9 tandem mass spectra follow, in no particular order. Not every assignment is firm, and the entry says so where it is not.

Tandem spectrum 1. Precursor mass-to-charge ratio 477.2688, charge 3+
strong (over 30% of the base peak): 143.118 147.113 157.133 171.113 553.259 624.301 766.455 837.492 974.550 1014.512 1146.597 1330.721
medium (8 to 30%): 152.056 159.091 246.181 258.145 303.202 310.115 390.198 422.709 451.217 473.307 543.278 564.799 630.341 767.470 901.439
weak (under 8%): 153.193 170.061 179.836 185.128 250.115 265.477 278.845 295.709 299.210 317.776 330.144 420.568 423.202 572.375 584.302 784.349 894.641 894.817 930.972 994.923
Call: VAIGDHAGHVGLGVK (confidence 0.99)
PTMs: none | Molecular formula: C63H104N20O18 | Theoretical neutral mass: 1428.7837 Da | Mass error: +0.6 ppm | Matched intensity: 70% | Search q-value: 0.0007 | Taxon: Caenorhabditis elegans | Order not fixed by the main ion series: G4-D5, G8-H9
Interpreted peaks: 143.12: a2, 147.11: y1, 157.13: internal AI-CO, 171.11: b2, 185.13: internal AI, 246.18: y2, 303.20: y3, 310.12: internal GDH, 420.57: y13³⁺, 473.31: y5, 564.80: y12-H2O²⁺, 572.38: y6, 630.34: y13²⁺, 766.46: y8, 837.49: y9, 974.55: y10, 1014.51: b11, 1146.60: y12, 1330.72: y14

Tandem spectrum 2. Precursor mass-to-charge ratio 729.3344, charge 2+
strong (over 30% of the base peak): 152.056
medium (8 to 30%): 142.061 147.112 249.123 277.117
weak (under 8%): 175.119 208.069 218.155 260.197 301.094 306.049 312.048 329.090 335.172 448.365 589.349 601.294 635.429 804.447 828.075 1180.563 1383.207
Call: FEDC[Carbamidomethyl]TSQDTIIK selected as M+1 (confidence 0.85)
PTMs: carbamidomethylation on C4 | Molecular formula: C61H97N15O24S | Theoretical neutral mass: 1455.6552 Da | Matched intensity: 28% | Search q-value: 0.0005 | Taxon: Caenorhabditis elegans | Order not fixed by the main ion series: F1-E2, D3-T5, S6-Q7, D8-I10
Interpreted peaks: 147.11: y1, 249.12: a2, 260.20: y2, 277.12: b2, 589.35: y5, 804.45: y7, 1180.56: y10

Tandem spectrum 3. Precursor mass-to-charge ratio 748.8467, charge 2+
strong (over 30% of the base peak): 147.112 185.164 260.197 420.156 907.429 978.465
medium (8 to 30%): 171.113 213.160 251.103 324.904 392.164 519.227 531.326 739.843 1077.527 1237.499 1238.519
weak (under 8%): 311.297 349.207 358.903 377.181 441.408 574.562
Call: C[Pyro-carbamidomethyl]YIVATC[Carbamidomethyl]DRDLK (confidence 0.70)
Interpreted peaks: 147.11: y1, 171.11: internal VA, 185.16: internal IV-CO, 213.16: internal IV, 260.20: y2, 392.16: a3, 420.16: b3, 519.23: b4, 531.33: y4, 739.84: parent-H2O²⁺, 907.43: y7, 978.47: y8, 1077.53: y9, 1237.50: b10

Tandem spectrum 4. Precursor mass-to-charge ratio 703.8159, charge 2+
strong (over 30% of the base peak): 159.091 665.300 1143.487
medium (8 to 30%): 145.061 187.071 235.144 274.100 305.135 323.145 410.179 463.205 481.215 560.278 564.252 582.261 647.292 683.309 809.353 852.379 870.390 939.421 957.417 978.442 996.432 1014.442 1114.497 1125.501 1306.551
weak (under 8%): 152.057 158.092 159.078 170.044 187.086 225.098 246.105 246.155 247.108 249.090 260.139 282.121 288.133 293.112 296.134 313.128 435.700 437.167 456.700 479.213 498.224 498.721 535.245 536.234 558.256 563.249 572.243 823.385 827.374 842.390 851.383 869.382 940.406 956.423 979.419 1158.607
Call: unknown

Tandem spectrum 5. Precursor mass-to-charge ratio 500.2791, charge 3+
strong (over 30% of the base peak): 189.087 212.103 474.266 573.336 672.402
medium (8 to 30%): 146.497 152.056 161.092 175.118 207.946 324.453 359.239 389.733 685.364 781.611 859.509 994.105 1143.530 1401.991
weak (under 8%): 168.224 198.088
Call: TSPNIQSVVVDIAR (confidence 0.90)
PTMs: none | Molecular formula: C64H111N19O22 | Theoretical neutral mass: 1497.8151 Da | Mass error: +0.2 ppm | Matched intensity: 74% | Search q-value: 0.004 | Taxon: Caenorhabditis elegans | Order not fixed by the main ion series: T1-S2, P3-V8, I12-A13
Interpreted peaks: 161.09: a2, 175.12: y1, 189.09: b2, 212.10: internal PN, 359.24: y3, 474.27: y4, 573.34: y5, 672.40: y6

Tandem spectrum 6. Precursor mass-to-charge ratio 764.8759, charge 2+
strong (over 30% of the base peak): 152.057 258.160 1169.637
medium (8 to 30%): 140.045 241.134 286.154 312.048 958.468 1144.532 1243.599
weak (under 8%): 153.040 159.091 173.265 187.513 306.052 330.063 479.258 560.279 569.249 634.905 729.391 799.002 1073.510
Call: WVVADNN[Deamidated]GQIQQR (confidence 0.75); alternatively WVVADN[Deamidated]NGQIQQR (confidence 0.10)
Localization is not certain.
Taxon: Caenorhabditis elegans
Interpreted peaks for the leading candidate: 159.09: Imm-W, 258.16: a2, 286.15: b2, 729.39: y6, 958.47: y8, 1144.53: y10, 1243.60: y11

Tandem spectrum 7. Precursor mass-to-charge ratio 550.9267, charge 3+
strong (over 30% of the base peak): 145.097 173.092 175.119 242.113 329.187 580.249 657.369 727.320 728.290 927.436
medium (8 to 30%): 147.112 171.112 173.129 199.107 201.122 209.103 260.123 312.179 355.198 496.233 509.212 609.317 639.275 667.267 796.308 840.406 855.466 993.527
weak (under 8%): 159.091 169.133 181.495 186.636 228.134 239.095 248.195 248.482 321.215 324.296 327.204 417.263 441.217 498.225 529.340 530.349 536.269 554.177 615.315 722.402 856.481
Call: AHN[Deamidated]DDLEPTPGNTLR (confidence 0.65)
Interpreted peaks: 175.12: y1, 209.10: b2, 329.19: y6²⁺, 554.18: b5, 639.28: a6, 657.37: y6, 667.27: b6, 796.31: b7, 855.47: y8

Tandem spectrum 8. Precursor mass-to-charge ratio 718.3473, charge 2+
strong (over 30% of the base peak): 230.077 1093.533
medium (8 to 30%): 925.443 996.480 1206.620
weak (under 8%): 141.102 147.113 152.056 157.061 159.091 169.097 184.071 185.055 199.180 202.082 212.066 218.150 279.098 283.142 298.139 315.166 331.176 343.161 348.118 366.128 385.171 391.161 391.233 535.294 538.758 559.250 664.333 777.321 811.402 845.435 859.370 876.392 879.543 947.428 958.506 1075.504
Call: NN[Deamidated]LPANFESMVAK (confidence 0.55); alternatively N[Deamidated]NLPANFESMVAK (confidence 0.40)
Localization is not certain.
Taxon: Caenorhabditis elegans
Interpreted peaks for the leading candidate: 141.10: internal PA-CO, 147.11: y1, 169.10: internal PA, 202.08: a2, 212.07: b2-H2O, 218.15: y2, 230.08: b2, 283.14: internal PAN, 315.17: a3, 343.16: b3, 391.16: internal NFE, 535.29: y5, 538.76: y10-NH3²⁺, 559.25: internal PANFE, 664.33: y6, 811.40: y7, 925.44: y8, 996.48: y9, 1093.53: y10, 1206.62: y11

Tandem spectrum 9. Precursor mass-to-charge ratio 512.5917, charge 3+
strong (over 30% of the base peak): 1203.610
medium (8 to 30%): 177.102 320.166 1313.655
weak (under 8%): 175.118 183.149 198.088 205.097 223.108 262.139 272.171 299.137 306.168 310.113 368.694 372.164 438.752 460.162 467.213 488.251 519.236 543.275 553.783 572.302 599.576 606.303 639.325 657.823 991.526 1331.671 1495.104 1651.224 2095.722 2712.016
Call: GFQPDS[Formyl]GRIEVFR (confidence 0.90)
PTMs: formylation on S6 | Molecular formula: C68H102N20O21 | Theoretical neutral mass: 1534.7528 Da | Mass error: +0.3 ppm | Matched intensity: 65% | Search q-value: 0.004 | Taxon: Caenorhabditis elegans | Order not fixed by the main ion series: G1-F2, G7-F12
Interpreted peaks: 175.12: y1, 177.10: a2, 205.10: b2, 438.75: y7²⁺, 553.78: y9²⁺, 657.82: y11-NH3²⁺, 991.53: y8, 1203.61: y10, 1313.66: y11-H2O, 1331.67: y11

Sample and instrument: The sample material stems from Caenorhabditis elegans. The protease here was trypsin. Spectra were acquired on Q Exactive. Note that fragments of known charge are reported as if singly charged.